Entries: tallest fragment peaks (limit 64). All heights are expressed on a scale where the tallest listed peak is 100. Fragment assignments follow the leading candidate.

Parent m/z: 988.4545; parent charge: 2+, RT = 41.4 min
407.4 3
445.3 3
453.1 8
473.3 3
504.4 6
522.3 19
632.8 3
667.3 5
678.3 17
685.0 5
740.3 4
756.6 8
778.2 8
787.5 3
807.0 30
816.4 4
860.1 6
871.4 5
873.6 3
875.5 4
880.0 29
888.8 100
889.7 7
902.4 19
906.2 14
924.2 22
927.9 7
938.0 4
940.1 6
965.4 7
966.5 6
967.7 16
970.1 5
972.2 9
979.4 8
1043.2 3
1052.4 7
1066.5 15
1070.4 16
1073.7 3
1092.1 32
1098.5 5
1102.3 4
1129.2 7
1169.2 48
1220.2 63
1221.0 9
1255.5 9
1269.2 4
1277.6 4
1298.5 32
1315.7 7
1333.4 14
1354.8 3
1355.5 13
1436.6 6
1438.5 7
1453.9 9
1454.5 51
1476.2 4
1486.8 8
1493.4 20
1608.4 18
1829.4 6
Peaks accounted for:
y4	522.3
y6	678.3
y7	807.0
y8	906.2
y9	1092.1
y10	1220.2
y11	1333.4
y11(2+)	667.3
y12	1493.4
y13	1608.4
y15(2+)	888.8
y16(2+)	924.2
b10	1070.4
b11	1169.2
b12	1298.5
b13	1355.5
b14	1454.5
b10-H2O	1052.4
b14-H2O	1436.6
parent-H2O(2+)	979.4
Best candidate: AGAPADC[Carbamidomethyl]IQWVEGVS[Formyl]MEK
P(correct): 90%
Alternative assignments: none
Molecular formula: C84H130N22O29S2
Mass error: +6.5 ppm
Backbone bonds with an ion: 12 of 17
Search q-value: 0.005
Protein: Aldehyde-alcohol dehydrogenase (C8U37_1337, A0A2T5I843)
Taxon: Trichococcus patagoniensis
Measured neutral mass: 1974.894 Da

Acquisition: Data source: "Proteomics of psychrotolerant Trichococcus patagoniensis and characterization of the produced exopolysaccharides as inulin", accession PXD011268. The sample is from Trichococcus patagoniensis. The sample: strain: DSM 18806T; material: cells; treatment: growth at 30 °C; extract: French press lysate, in-gel tryptic digest; fraction: gel slice a. Peptides were produced with trypsin as the protease. The peptide ions were fragmented by CID; the mass spectrometer was LTQ Orbitrap. Fragments were measured at unit resolution, so match them within 0.5 m/z.